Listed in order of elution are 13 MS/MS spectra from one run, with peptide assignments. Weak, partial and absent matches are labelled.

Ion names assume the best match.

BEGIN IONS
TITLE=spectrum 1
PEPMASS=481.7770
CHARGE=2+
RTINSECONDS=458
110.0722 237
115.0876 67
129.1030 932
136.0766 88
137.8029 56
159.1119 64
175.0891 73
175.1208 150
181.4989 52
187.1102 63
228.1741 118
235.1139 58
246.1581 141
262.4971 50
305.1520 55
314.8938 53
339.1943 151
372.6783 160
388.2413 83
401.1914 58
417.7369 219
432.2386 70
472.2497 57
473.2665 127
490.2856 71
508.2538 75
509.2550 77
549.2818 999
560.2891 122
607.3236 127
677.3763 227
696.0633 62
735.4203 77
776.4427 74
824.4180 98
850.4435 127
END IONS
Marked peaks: imm. Y (136.0766), a2 (159.1119), y1 (175.1208), b2 (187.1102), y6^2+ (339.1943), y8^2+ (432.2386), prec-17^2+ (473.2665), y5 (549.2818), y6 (677.3763), y7 (776.4427)
Best match: VSVKPGYGR, fairly confident, 90%
Bonds covered: 5 of 8

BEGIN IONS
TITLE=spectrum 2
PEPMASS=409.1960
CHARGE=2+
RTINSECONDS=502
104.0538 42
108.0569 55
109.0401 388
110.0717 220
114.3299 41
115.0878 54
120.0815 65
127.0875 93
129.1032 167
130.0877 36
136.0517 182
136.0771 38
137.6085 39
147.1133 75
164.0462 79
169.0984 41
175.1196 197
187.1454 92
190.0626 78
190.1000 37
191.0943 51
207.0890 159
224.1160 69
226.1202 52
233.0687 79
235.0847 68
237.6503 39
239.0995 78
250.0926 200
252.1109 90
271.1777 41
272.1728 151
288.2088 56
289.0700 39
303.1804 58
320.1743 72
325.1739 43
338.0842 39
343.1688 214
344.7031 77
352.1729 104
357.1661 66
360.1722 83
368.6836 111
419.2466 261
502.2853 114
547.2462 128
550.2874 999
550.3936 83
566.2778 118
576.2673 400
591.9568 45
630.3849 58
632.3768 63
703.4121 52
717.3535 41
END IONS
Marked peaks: -
Best match: not identified

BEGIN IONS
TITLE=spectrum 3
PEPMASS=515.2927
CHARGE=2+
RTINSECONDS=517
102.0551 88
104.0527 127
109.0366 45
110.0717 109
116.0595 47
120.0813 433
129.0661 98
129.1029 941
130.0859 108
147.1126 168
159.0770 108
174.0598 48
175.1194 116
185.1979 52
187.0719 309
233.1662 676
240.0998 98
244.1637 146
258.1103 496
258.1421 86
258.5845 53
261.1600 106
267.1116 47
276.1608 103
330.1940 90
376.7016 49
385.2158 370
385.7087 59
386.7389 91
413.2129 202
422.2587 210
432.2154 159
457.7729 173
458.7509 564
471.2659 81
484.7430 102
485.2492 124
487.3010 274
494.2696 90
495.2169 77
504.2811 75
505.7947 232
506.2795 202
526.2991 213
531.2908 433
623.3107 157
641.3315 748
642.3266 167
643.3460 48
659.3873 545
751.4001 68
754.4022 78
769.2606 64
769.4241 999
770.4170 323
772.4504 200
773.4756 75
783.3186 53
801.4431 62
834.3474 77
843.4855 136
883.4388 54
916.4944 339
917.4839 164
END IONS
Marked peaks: imm. E (102.0551), imm. H (110.0717), imm. F (120.0813), y1-18 (129.1029), y1-17 (130.0859), y1 (147.1126), a2 (233.1662), y2-18 (258.1421), b2 (261.1600), HE internal (267.1116), y2 (276.1608), y6-17^2+ (376.7016), y6^2+ (385.2158), y3 (413.2129), y7^2+ (458.7509), b4 (504.2811), prec-18^2+ (506.2795), y4 (526.2991), y5-18 (623.3107), y5 (641.3315), y6-18 (751.4001), y6 (769.4241), y7 (916.4944)
Best match: LFKDIHEK, confident, 99%
Bonds covered: 7 of 7

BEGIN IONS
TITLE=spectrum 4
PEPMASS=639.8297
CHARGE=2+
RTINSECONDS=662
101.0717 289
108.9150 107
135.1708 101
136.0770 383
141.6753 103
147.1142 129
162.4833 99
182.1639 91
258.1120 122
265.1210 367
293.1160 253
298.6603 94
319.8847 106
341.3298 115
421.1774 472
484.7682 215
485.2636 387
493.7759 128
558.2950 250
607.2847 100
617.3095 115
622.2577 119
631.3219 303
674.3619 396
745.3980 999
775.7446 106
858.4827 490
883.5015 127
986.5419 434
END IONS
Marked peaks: -
Best match: no confident match

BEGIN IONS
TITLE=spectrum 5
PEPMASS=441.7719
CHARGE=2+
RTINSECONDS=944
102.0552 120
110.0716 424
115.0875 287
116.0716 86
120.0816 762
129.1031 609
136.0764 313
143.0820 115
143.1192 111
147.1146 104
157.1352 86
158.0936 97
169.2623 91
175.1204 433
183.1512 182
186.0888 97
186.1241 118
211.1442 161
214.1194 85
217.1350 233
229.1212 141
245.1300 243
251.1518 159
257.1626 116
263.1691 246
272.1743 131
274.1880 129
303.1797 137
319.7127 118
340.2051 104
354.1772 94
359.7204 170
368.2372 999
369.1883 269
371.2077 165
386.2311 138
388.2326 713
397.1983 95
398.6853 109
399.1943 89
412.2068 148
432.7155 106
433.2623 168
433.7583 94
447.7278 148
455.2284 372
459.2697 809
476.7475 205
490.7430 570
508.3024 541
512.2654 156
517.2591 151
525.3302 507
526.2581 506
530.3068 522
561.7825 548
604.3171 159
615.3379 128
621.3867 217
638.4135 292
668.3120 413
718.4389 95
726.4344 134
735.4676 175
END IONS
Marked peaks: imm. F (120.0816), y1-17 (158.0936), y1 (175.1204), a2 (217.1350), b2 (245.1300), y4^2+ (263.1691), y2 (272.1743), y5^2+ (319.7127), b3-18 (340.2051), y6-17^2+ (359.7204), y6^2+ (368.2372), prec-17^2+ (433.2623), y4-17 (508.3024), y4 (525.3302), y5-17 (621.3867), y5 (638.4135), y6-17 (718.4389), y6 (735.4676)
Best match: FPLPRPR, leaning, 70%

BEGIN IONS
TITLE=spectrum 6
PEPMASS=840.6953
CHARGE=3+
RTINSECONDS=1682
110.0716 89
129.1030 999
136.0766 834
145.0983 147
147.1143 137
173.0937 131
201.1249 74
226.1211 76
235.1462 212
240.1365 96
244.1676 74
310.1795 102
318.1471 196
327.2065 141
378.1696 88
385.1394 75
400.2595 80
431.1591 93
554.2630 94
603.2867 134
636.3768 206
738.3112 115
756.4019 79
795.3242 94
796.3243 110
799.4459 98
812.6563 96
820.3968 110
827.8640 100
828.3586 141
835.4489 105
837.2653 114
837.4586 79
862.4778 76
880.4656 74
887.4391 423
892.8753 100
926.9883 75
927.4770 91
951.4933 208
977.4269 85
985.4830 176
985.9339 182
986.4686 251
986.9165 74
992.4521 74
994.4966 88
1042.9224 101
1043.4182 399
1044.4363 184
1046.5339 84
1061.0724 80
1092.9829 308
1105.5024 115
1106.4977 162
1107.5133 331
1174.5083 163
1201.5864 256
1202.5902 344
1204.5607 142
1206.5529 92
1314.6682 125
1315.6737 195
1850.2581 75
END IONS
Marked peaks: -
Best match: unknown

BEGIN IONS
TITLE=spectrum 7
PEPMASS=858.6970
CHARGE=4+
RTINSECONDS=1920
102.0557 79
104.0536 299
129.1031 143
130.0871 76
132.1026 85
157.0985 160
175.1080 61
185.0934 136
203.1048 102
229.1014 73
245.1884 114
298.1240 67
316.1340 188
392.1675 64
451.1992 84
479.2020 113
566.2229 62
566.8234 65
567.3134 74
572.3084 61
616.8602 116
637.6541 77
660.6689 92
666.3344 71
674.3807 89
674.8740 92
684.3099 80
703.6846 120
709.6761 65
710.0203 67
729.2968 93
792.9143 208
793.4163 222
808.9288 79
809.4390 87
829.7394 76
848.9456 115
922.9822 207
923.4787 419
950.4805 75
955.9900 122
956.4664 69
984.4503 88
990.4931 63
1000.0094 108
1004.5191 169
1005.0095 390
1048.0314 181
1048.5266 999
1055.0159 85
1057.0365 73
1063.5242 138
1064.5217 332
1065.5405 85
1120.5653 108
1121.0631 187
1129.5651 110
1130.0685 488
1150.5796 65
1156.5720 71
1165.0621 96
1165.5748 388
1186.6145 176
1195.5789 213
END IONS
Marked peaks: -
Best match: no confident match

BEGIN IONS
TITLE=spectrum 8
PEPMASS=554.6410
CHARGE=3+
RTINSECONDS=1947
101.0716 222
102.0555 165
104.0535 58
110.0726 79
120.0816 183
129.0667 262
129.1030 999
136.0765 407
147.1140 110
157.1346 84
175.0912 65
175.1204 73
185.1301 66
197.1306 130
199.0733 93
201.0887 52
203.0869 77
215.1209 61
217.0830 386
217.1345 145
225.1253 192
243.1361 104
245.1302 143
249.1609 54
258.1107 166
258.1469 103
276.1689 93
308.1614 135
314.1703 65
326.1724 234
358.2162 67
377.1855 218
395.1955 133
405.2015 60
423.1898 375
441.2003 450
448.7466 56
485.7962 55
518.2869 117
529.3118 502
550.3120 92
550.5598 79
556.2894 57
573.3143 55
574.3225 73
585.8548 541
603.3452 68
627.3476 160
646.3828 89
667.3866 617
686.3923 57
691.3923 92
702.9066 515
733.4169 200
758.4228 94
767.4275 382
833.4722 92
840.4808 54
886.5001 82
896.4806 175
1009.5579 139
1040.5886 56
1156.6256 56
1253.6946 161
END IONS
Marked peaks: a2 (101.0716), imm. E (102.0555), b2 (129.0667), imm. Y (136.0765), y1 (175.1204), b3 (258.1107), y8^2+ (485.7962), y9^2+ (529.3118), y10^2+ (585.8548), y11^2+ (667.3866), y12^2+ (702.9066), y13-18^2+ (758.4228), y13^2+ (767.4275), y7-17 (840.4808), y9-17 (1040.5886)
Best match: GAEAYISLAQEVVRR, confident, 99%
Bonds covered: 7 of 14
Probable co-eluting peptide: KMALELFKPFIYSKLEEK, 4+, precursor 554.32. Ions: y1 (147.1140), y3 (405.2015), y4 (518.2869), b5 (573.3143), y5 (646.3828), b6 (686.3923), y6 (733.4169), y7 (896.4806), y8 (1009.5579), y9 (1156.6256)

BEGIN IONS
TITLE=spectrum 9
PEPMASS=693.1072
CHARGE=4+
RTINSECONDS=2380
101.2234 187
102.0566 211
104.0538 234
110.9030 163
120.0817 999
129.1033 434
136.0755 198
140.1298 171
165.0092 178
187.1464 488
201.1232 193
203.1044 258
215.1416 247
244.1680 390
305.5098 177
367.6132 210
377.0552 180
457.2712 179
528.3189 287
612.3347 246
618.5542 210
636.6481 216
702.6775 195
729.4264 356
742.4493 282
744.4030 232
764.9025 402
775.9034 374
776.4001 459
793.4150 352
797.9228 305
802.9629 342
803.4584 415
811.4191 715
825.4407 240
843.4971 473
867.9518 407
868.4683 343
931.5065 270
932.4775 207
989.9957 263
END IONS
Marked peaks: imm. E (102.0566), imm. M (104.0538), imm. F (120.0817), y1-18 (129.1033), imm. Y (136.0755), y2 (244.1680), y6 (528.3189), b14^2+ (775.9034), b14^2+ isotope (776.4001), b15^2+ (811.4191), b16^2+ (867.9518), b17-18^2+ (932.4775), b18-18^2+ (989.9957)
Best match: YGLGSKEFRPGMVQAIFDNMAAAAPK, tentative, 60%

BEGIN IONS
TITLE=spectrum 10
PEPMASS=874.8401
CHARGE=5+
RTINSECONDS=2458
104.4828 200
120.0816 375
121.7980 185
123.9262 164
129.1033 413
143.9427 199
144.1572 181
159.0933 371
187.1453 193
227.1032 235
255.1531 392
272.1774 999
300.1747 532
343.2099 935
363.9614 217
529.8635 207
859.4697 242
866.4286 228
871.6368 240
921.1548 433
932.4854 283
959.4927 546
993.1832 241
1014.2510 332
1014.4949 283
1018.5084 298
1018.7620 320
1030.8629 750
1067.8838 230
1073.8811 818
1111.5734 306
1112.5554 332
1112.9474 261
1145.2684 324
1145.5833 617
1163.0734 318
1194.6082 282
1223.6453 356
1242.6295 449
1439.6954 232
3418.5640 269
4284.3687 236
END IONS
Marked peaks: -
Best match: no peptide assigned

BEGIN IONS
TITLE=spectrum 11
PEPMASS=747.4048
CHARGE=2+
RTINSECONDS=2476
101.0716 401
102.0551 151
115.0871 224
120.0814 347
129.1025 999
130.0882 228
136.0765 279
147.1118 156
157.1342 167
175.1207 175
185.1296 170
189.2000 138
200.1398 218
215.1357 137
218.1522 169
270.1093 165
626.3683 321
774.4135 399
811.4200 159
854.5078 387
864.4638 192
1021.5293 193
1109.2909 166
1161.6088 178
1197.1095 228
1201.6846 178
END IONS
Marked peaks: -
Best match: unknown

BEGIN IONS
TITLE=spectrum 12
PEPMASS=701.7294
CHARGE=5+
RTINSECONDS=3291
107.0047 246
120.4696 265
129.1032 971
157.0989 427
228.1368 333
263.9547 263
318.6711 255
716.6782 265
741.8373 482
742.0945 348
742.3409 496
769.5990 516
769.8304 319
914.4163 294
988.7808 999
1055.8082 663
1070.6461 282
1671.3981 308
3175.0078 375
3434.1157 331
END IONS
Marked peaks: -
Best match: no peptide assigned

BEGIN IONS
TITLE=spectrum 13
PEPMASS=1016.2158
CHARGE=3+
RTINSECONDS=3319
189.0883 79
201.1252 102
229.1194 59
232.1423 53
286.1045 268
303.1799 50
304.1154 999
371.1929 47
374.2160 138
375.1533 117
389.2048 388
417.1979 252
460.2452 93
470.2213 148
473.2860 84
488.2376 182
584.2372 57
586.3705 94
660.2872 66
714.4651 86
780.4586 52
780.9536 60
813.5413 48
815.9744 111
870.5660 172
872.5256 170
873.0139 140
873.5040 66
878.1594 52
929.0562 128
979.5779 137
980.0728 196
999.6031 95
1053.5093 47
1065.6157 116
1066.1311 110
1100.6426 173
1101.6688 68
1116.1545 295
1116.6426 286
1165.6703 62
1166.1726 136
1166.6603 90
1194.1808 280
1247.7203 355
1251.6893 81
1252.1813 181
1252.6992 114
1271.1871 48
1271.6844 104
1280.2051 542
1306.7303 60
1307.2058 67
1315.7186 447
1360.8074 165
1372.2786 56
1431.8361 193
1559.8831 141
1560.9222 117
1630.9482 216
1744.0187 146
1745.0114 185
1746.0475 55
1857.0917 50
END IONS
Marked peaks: -
Best match: unidentified

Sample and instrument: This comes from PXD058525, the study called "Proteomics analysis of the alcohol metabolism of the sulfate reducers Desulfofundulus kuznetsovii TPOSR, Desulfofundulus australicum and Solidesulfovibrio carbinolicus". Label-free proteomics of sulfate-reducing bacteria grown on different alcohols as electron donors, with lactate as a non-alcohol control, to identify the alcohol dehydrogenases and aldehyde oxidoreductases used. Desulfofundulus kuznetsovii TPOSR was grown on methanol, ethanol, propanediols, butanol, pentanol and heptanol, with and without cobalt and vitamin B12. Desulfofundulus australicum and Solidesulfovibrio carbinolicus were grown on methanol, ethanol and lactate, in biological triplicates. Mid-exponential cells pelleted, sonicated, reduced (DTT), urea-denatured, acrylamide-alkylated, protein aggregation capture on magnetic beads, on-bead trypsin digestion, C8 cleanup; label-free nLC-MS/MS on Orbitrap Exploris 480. Digestion of the proteins employed trypsin. Which instrument and fragmentation? Orbitrap Exploris 480 and HCD.